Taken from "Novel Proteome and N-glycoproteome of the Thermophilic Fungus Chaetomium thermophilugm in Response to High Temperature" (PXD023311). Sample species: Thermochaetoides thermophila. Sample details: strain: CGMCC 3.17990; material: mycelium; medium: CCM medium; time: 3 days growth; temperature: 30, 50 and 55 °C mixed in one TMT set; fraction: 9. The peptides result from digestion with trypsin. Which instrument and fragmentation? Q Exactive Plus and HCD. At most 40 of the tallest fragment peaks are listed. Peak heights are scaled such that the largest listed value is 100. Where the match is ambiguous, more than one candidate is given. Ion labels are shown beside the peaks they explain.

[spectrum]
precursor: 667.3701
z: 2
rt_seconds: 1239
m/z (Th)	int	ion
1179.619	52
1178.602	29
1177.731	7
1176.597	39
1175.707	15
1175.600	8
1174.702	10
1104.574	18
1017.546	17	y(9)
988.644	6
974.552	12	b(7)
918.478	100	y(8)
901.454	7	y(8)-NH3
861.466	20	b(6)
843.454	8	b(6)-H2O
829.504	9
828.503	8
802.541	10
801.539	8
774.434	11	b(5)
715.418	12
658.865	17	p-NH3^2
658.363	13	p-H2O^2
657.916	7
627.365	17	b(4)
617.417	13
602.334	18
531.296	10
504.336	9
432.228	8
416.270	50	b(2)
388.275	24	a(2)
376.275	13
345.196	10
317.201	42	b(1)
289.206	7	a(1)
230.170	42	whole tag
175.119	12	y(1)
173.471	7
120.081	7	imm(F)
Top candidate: (tmt)-SVPNFSLQGR
Probability: 0.99
Precursor error: -7.2 ppm
Intensity explained: 55%
Bond coverage: 7 of 9
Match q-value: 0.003
Protein: L-type lectin-like domain-containing protein (CTHT_0024750, G0S5M0)
Location: 41-50
Organism: Chaetomium thermophilum
Stretches of unproven order: P3-N4, Q8-G9